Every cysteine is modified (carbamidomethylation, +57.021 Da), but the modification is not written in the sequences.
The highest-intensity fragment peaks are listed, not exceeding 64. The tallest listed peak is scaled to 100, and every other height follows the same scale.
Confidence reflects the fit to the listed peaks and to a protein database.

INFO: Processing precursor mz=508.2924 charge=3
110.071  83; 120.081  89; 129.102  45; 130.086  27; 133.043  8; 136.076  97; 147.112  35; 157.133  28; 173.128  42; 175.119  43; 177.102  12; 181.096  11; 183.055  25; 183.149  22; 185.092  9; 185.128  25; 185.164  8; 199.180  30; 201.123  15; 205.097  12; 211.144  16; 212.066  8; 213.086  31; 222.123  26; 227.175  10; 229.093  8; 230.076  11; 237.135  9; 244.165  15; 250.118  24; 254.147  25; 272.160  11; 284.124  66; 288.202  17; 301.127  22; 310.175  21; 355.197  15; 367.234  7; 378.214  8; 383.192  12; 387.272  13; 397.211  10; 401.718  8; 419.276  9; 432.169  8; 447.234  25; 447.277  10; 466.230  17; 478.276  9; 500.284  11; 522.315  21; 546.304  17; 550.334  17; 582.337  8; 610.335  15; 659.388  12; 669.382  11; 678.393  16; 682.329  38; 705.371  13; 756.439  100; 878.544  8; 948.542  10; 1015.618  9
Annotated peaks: 147.112 y1, 310.175 y2, 447.234 y3, 546.304 y4, 659.388 y5, 756.439 y6, 185.128 b2, 272.160 b3, 129.102 y1-18, 130.086 y1-17, 254.147 b3-18, 367.234 b4-18, 157.133 a2, 244.165 a3, 284.124 internal-PDA, 383.192 internal-PDAV, 610.335 internal-PLVHY, 110.071 imm. H, 136.076 imm. Y
Suggested sequence: IASLPDAVPLVHYK
Match confidence: high
Not ruled out: -
PTMs: none | Elemental formula: C72H115N17O19 | Calculated mass: 1521.8555 Da | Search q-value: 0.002 | Order taken from the database: I1-A2, L4-V8

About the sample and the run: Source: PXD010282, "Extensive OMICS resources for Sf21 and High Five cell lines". The study covers Spodoptera frugiperda and Trichoplusia ni. Experimental condition: strain: Sf21; material: cells; extract: tryptic peptides, high pH reversed-phase prefractionated; method: MaxQuant Andromeda peak list, HCD FTMS. The proteins were cleaved with trypsin. Where isotope peaks gave a fragment's charge, it was converted to its singly charged m/z.